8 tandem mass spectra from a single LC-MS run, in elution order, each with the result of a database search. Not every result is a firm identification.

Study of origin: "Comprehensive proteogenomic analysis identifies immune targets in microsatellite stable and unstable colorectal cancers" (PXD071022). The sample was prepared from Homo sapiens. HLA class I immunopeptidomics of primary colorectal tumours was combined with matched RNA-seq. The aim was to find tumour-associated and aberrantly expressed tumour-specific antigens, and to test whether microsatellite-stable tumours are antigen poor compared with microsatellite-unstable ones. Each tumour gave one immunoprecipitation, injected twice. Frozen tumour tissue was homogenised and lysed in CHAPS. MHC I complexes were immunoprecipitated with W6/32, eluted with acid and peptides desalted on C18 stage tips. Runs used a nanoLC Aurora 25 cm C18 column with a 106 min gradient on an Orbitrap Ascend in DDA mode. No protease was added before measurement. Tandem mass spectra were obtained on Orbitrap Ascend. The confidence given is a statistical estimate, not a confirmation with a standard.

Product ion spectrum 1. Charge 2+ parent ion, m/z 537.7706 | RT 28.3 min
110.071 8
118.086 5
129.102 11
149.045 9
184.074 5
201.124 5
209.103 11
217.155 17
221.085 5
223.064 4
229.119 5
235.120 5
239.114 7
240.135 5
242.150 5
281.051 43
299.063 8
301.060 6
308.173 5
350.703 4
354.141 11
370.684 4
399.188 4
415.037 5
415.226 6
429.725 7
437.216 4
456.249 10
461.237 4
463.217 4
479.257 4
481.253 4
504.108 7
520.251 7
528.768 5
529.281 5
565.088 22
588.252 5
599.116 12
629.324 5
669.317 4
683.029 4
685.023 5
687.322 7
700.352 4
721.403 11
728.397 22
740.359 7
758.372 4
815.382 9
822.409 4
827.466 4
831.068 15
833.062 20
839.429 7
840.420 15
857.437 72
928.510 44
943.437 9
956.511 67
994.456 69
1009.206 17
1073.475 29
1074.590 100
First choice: HTDPHVQQI
Est. probability: 85%
Competing matches: something unlisted - 15%
Mods: none
Bonds covered: 6 of 8
Peak labels: 721.40 y6+ | 239.11 b2+ | 354.14 b3+ | 588.25 b5+ | 687.32 b6+ | 815.38 b7+ | 943.44 b8+ | 242.15 y2-H2O+ | 669.32 b6-H2O+ | 399.19 b7-H2O++ | 463.22 b8-H2O++ | 528.77 p-H2O++ | 110.07 Imm-H
Probable second peptide in the scan: KQKEDVEVV (2+), giving 118.09 y1+ | 217.16 y2+ | 629.32 b5+ | 728.40 b6+ | 857.44 b7+ | 956.51 b8+

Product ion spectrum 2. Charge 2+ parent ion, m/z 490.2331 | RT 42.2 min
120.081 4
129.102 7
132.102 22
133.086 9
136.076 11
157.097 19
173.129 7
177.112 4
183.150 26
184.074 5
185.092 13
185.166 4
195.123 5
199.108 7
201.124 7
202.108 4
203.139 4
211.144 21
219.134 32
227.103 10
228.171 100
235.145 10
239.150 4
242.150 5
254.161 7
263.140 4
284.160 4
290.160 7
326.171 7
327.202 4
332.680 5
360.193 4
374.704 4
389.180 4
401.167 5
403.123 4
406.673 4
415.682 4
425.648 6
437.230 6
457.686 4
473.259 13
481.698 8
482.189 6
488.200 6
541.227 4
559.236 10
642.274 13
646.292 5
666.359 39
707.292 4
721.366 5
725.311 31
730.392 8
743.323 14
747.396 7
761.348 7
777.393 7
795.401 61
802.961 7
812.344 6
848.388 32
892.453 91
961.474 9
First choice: SPTSDATTSL
Est. probability: 95%
Mods: none
Bonds covered: 5 of 9
Peak labels: 132.10 y1+ | 219.13 y2+ | 185.09 b2+ | 488.20 b5+ | 559.24 b6+ | 201.12 y2-H2O+ | 541.23 b6-H2O+ | 642.27 b7-H2O+ | 743.32 b8-H2O+ | 157.10 a2+

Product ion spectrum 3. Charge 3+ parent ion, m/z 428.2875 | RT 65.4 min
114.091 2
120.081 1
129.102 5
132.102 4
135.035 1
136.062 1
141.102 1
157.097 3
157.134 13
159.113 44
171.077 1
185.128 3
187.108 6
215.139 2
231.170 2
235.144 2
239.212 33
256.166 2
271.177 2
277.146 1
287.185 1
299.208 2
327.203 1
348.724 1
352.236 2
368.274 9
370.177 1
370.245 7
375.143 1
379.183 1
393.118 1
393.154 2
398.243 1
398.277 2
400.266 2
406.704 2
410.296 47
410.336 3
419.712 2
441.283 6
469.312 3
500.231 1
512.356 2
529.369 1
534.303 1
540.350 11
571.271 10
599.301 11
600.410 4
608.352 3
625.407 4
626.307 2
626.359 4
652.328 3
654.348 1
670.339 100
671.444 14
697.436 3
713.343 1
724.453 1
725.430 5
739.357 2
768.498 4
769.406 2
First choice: no reliable match
A peptide near this m/z would explain some peaks: ALAAKVAVL (2+), giving 132.10 y1+ | 185.13 b2+ | 231.17 y2+ | 256.17 b3+ | 327.20 b4+ | 529.37 y5+ | 600.41 y6+ | 625.41 b7+ | 671.44 y7+

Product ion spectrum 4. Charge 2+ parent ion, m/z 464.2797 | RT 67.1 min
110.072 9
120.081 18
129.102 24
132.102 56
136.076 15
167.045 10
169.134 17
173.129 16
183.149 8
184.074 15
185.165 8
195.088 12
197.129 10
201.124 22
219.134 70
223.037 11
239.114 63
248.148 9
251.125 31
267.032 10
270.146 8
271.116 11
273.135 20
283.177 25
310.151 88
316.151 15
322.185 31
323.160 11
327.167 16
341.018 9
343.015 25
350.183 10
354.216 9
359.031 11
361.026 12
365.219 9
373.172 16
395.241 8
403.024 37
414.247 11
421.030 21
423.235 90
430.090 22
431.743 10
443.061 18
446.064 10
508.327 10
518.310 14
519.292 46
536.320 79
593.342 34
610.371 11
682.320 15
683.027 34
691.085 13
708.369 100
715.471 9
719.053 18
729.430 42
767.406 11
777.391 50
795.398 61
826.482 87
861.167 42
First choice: not identified
A peptide near this m/z would explain some peaks: THALLGDSL (2+), giving 132.10 y1+ | 219.13 y2+ | 239.11 b2+ | 310.15 b3+ | 423.24 b4+ | 536.32 b5+ | 593.34 b6+ | 708.37 b7+ | 795.40 b8+

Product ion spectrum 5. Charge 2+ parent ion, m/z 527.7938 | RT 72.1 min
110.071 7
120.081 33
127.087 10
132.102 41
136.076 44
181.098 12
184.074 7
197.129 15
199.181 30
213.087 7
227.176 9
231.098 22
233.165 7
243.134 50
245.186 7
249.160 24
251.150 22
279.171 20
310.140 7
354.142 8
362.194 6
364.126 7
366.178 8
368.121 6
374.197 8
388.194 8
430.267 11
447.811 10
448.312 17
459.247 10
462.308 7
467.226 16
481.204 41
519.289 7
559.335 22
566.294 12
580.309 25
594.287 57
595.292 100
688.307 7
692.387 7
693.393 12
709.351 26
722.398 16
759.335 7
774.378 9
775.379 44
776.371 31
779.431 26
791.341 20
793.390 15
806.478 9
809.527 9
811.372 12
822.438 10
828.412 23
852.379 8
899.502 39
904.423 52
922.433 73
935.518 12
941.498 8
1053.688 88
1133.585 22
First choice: ILTDHILET
Est. probability: 90%
Mods: none
Bonds covered: 6 of 8
Peak labels: 362.19 y3+ | 828.41 y7+ | 941.50 y8+ | 227.18 b2+ | 580.31 b5+ | 693.39 b6+ | 806.48 b7+ | 935.52 b8+ | 231.10 y2-H2O+ | 709.35 y6-H2O+ | 199.18 a2+ | 110.07 Imm-H
Probable second peptide in the scan: IHDDLPTEL (2+), giving 132.10 y1+ | 251.15 b2+ | 366.18 b3+ | 459.25 y4+ | 481.20 b4+ | 594.29 b5+

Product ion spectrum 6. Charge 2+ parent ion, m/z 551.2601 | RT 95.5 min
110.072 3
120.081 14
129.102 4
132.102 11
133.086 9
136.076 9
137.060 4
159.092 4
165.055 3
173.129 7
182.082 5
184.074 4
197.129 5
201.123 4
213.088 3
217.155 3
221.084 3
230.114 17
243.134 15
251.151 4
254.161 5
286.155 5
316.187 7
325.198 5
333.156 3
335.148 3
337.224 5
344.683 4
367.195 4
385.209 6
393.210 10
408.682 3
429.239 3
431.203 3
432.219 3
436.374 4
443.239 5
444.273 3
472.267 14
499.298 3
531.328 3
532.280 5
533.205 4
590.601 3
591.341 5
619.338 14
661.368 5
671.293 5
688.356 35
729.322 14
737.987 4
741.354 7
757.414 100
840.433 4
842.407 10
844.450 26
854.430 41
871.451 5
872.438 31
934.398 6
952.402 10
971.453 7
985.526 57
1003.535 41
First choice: unknown

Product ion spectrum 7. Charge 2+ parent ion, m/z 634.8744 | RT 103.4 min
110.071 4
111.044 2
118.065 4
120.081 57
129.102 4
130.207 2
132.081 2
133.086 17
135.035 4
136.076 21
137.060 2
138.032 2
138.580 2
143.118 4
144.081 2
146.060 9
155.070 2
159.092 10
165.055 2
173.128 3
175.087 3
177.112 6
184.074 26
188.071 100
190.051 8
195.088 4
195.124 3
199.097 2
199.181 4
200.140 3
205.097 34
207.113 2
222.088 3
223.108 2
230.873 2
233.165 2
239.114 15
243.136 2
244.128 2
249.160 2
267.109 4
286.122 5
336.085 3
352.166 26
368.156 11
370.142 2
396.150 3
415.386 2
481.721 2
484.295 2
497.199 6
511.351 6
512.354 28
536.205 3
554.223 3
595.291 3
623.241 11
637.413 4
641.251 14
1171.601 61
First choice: unassigned

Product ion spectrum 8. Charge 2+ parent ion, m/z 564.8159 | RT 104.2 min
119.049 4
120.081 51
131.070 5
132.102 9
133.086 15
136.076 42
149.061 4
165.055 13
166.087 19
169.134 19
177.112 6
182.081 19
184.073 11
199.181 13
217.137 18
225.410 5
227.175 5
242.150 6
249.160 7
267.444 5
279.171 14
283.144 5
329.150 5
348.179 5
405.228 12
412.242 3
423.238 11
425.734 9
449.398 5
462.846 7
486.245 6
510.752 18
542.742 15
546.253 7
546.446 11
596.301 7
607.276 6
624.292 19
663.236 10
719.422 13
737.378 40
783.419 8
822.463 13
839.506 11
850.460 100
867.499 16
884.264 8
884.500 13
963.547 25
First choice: LMNQHILIF
Est. probability: 90%
Mods: none
Bonds covered: 5 of 8
Peak labels: 166.09 y1+ | 279.17 y2+ | 884.50 y7+ | 624.29 b5+ | 737.38 b6+ | 850.46 b7+ | 425.73 b7++ | 963.55 b8+ | 217.14 a2+ | 596.30 a5+ | 822.46 a7+ | 199.18 int. IL-CO | 227.18 int. IL | 120.08 Imm-F